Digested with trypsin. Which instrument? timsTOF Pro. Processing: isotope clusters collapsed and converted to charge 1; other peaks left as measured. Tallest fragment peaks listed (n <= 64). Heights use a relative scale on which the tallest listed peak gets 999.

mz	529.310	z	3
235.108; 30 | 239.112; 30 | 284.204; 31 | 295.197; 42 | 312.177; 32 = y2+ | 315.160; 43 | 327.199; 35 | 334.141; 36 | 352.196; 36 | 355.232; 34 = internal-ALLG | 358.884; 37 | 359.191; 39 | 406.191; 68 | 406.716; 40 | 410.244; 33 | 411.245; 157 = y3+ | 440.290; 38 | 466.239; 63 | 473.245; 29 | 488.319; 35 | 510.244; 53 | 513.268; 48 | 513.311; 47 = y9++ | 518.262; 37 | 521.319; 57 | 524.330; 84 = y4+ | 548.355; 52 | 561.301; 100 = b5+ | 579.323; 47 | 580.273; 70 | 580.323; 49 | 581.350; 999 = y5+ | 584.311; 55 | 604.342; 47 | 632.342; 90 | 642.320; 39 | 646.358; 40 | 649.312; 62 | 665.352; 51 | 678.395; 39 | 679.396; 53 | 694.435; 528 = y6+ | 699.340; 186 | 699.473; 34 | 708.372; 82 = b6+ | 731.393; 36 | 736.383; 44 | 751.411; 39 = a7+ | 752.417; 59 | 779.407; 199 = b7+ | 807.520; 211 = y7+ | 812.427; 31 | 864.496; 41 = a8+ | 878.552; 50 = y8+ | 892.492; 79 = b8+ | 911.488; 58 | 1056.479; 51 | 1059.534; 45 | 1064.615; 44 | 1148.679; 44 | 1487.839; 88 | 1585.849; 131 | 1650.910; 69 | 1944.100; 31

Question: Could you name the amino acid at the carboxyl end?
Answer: The residue is arginine (R).

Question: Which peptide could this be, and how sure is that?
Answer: AKDFVFALLGLVHR (near certain, 99%)

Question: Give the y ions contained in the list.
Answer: y2, y3, y4, y5, y6, y7, y8 and y9.